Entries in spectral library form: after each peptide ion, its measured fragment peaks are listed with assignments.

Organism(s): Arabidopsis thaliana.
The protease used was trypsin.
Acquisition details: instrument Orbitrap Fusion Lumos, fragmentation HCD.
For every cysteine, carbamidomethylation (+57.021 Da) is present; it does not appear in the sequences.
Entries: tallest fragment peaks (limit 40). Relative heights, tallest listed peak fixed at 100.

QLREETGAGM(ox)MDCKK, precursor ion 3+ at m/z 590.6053
147.112 | 23% (y1)
178.349 | 31%
225.043 | 16%
239.095 | 28%
398.701 | 24% (b7-H2O 2+)
399.197 | 18% (b7-NH3 2+)
407.707 | 16% (b7 2+)
411.186 | 34% (y7-CH4SO 2+)
414.674 | 23% (y6 2+)
435.238 | 35% (y3)
443.185 | 45% (y7 2+)
446.695 | 16%
462.730 | 21% (b9-H2O 2+)
471.737 | 18% (b9 2+)
478.703 | 23% (y8 2+)
490.199 | 19%
507.212 | 16% (y9 2+)
550.266 | 40% (y4)
557.594 | 17%
557.739 | 14% (y10 2+)
559.229 | 16%
563.269 | 34%
563.601 | 70%
569.272 | 100% (prec-CH4SO 3+)
578.928 | 18%
584.601 | 73% (prec-H2O 3+)
584.934 | 99% (prec-NH3 3+)
656.338 | 33% (b5)
681.308 | 68% (y5)
745.318 | 40%
757.385 | 23% (b6)
764.341 | 15% (y6-CH4SO)
780.370 | 16%
797.383 | 32% (b7-NH3)
814.406 | 66% (b7)
821.366 | 55% (y7-CH4SO)
828.341 | 27% (y6)
857.448 | 14%
885.386 | 52%
942.466 | 48% (b9)
P(correct): 85%
Other possibilities: QLREETGAGMM(ox)DCKK, 10%

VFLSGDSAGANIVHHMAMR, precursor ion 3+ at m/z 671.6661
159.091 | 79%
175.119 | 19% (y1)
178.356 | 39%
199.179 | 17%
219.148 | 57% (a2)
229.093 | 22%
233.164 | 78%
247.144 | 49% (b2)
261.159 | 27%
521.736 | 18%
530.737 | 30%
600.953 | 38%
618.809 | 18% (y11 2+)
645.296 | 29% (y5)
662.332 | 17%
696.366 | 23%
697.842 | 19% (y13 2+)
747.333 | 69%
782.356 | 30% (y6)
783.864 | 27% (y15 2+)
827.384 | 66% (y16 2+)
834.430 | 26%
852.401 | 67%
862.455 | 24%
881.421 | 24% (y7)
883.924 | 48% (y17 2+)
903.451 | 17%
921.460 | 20%
926.504 | 30%
957.949 | 35%
985.483 | 21%
1023.491 | 17%
1040.497 | 24%
1060.470 | 18%
1079.516 | 37%
1080.511 | 100%
1137.557 | 64%
1155.564 | 20%
1227.582 | 18%
1236.606 | 18% (y11)
P(correct): 99%

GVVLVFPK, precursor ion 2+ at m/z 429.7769
91.057 | 13%
104.052 | 19%
120.080 | 17% (imm(F))
129.102 | 63% (a2)
130.086 | 7% (y1-NH3)
133.043 | 21%
136.075 | 8%
147.112 | 20% (y1)
157.097 | 21% (b2)
159.091 | 12%
167.055 | 18%
175.119 | 8%
183.149 | 6%
185.128 | 6%
185.164 | 18%
199.071 | 6%
199.180 | 31%
203.138 | 12%
211.144 | 8%
213.159 | 16%
226.154 | 7% (y2-H2O)
227.175 | 24%
244.165 | 53% (y2)
256.165 | 10% (b3)
262.085 | 13%
290.080 | 7%
290.132 | 18%
312.228 | 9% (internal VVL)
318.126 | 6%
341.018 | 7%
341.091 | 7%
357.249 | 22%
359.028 | 100%
359.102 | 57%
391.234 | 22% (y3)
490.302 | 17% (y4)
541.370 | 13%
603.386 | 20% (y5)
702.455 | 16% (y6)
727.450 | 9%
P(correct): 99%

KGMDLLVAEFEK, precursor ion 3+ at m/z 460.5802
120.080 | 40% (imm(F))
129.102 | 28% (y1-H2O)
136.075 | 28%
143.117 | 14% (internal VA-CO)
147.112 | 22% (y1)
159.091 | 20%
171.112 | 13% (internal VA)
175.118 | 14%
187.086 | 10%
187.143 | 10%
201.086 | 14% (internal AE)
201.123 | 10%
235.107 | 19%
258.144 | 16% (y2-H2O)
263.102 | 14%
272.172 | 15%
276.155 | 18% (y2)
277.118 | 13% (internal EF)
345.223 | 10%
346.142 | 12%
348.155 | 10% (internal AEF)
386.185 | 21%
414.180 | 15% (b4-H2O)
423.223 | 36% (y3)
432.191 | 32% (b4)
458.249 | 11%
517.282 | 16% (a5)
527.264 | 11% (b5-H2O)
529.287 | 35%
534.256 | 11% (y4-H2O)
545.275 | 85% (b5)
552.266 | 25% (y4)
557.376 | 17%
623.304 | 100% (y5)
630.364 | 12% (a6)
658.359 | 71% (b6)
706.358 | 13%
722.372 | 63% (y6)
729.405 | 16%
807.408 | 17%
P(correct): 99%